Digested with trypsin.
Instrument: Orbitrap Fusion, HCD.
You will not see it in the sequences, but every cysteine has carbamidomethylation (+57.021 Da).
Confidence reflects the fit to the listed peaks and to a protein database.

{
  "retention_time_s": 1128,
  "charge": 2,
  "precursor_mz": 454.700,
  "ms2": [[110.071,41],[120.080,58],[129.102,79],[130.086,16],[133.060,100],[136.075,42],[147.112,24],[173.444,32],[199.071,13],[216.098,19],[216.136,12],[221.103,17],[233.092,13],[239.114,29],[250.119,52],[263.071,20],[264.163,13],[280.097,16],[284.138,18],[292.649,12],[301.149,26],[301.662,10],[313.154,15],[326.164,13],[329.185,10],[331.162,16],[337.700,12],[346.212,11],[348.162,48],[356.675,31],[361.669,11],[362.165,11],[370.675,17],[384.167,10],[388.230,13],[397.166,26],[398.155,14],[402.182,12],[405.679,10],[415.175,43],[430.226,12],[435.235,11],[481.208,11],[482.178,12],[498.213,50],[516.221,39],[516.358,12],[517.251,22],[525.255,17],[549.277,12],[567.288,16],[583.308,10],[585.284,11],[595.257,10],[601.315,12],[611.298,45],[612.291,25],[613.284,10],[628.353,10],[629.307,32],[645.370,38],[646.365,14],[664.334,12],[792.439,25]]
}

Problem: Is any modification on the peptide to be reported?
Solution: Yes: oxidation on M6.

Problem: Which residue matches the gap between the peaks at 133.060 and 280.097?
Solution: Difference 147.037, in line with methionine (M) with oxidation (residue mass 147.035).

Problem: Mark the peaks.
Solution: {"y1 +N": 133.060, "y2 +M(+15.99)": 280.097, "b3 +NYH": 415.175, "b4 +T": 516.221, "b5 +L": 629.307, "y2-CH4SO": 216.098, "y2-NH3": 263.071, "y3-CH4SO": 329.185, "y5-CH4SO": 567.288, "y5-H2O": 613.284, "b3-H2O": 397.166, "b4-H2O": 498.213, "b5-H2O": 611.298, "a2": 250.119, "a5": 601.315, "internal YHT-H2O": 384.167, "internal YHT": 402.182, "imm. H": 110.071, "imm. Y": 136.075}

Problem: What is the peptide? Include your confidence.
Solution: NYHTLM(+15.99)N
Conf.: probable, 95%

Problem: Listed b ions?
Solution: b3, b4 and b5.

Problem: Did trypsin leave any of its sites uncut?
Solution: None were missed.

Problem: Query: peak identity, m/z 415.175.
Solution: What appears at m/z 415.175 is b3, namely the first 3 residues (NYH), charge 1+.